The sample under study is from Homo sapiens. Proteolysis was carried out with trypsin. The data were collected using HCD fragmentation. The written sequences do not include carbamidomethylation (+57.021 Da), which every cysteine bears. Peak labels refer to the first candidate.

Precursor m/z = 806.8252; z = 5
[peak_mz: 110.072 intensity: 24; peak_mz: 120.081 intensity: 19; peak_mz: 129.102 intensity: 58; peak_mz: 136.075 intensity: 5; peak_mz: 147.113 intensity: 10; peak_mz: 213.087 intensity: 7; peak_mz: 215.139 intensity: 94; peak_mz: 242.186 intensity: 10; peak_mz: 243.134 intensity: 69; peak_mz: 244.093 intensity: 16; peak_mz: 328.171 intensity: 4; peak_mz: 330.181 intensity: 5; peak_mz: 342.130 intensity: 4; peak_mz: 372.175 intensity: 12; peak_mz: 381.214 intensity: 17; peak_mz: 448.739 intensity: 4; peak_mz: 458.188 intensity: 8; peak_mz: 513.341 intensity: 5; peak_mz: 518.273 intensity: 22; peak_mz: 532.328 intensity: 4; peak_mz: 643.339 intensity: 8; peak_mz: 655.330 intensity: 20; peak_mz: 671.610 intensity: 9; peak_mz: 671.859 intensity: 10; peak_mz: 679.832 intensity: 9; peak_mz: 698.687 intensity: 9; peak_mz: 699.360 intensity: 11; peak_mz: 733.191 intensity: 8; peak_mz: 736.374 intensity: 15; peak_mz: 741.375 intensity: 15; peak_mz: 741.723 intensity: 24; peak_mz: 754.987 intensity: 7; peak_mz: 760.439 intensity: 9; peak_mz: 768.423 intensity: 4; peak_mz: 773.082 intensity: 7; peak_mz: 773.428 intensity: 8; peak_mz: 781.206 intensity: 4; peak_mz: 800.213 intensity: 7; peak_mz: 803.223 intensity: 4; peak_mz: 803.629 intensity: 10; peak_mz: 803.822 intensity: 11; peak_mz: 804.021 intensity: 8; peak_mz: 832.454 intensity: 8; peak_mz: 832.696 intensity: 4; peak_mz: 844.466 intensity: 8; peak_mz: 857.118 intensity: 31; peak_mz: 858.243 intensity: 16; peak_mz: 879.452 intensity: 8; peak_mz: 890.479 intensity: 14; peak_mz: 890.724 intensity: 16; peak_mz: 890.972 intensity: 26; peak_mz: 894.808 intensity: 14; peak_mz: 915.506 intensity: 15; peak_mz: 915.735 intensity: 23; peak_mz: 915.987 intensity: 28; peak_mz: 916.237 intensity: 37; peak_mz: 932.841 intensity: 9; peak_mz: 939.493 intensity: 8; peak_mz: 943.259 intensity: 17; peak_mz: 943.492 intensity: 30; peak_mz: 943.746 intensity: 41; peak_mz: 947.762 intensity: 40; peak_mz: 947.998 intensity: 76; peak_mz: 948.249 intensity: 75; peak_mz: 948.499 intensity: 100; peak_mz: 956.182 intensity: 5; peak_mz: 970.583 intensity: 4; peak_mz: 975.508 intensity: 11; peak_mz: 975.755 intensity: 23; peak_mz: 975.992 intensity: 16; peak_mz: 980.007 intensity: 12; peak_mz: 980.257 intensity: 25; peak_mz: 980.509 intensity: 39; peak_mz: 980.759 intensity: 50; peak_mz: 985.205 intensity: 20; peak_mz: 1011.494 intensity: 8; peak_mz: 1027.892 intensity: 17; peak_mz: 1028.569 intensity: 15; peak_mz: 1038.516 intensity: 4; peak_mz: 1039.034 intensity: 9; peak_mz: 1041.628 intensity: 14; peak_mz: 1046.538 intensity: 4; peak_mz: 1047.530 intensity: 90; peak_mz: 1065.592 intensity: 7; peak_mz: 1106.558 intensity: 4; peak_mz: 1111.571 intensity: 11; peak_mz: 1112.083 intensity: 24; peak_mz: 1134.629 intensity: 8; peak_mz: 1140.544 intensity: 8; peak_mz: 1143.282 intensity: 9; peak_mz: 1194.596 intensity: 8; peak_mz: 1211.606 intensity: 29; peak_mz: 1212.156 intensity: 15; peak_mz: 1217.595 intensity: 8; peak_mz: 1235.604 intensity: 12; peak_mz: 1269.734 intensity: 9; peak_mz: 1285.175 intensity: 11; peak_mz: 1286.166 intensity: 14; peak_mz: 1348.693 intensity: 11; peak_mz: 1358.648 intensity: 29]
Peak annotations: y1 (147.11), y3 (381.21), y4 (518.27), y5 (655.33), y5++ (328.17), y6 (768.42), y7++ (448.74), y8 (1011.49), y9 (1140.54), y11 (1358.65), y11++ (679.83), y12++ (736.37), y17++ (1047.53), y17+++ (698.69), y18++ (1111.57), y18+++ (741.38), y21++ (1285.18), y21+++ (857.12), y22+++ (894.81), y24+++ (956.18), y25+++ (985.21), y26+++ (1027.89), y27+++ (1065.59), b2 (243.13), b3 (372.18), b11 (1235.60), b12 (1348.69), y1-H2O (129.10), y7-NH3 (879.45), y17-H2O++ (1038.52), y17-NH3++ (1039.03), b11-H2O (1217.60), a2 (215.14), precursor-H2O^5 (803.22), H immonium (110.07), F immonium (120.08), y18++ isotope (1112.08)
Interpretation: LEETMTMLKSAIIFSIKPLQFHIFAEDQLHHSFK
Probability: 0.99
Runners-up: nothing close
Mods: none
Elemental formula: C187H289N45O50S2
Calculated mass: 4029.0896 Da
Mass error: -0.0 ppm
Observed mass: 4029.090 Da
Order not shown by the fragments: L1-E2, T4-M7, F14-I16, P18-H22, F24-A25, S32-F33